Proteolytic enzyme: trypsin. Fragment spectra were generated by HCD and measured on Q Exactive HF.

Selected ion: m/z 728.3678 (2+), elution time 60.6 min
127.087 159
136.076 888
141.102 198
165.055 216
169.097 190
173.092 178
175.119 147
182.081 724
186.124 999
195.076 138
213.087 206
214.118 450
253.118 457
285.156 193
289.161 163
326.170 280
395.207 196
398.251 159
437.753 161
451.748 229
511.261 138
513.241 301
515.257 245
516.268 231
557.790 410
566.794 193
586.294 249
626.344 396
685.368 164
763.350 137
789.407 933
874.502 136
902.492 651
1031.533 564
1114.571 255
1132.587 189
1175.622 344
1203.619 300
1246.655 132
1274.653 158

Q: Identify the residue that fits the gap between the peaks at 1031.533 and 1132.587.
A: The observed gap, 101.054, agrees with the residue mass of threonine (T), 101.048.

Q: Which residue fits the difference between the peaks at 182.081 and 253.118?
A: The residue mass of alanine (A) is 71.037, which matches the gap of 71.037.

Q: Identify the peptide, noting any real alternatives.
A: LRQPMYLETAAY
Probability: 99%

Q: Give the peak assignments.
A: 182.081 y1, 253.118 y2, 398.251 b3, 626.344 b5, 789.407 b6, 395.207 b6++, 902.492 b7, 451.748 b7++, 1031.533 b8, 516.268 b8++, 1132.587 b9, 566.794 b9++, 1203.619 b10, 1274.653 b11, 1114.571 b9-H2O, 557.790 b9-H2O++, 1175.622 a10, 1246.655 a11, 173.092 int TA, 136.076 imm(Y)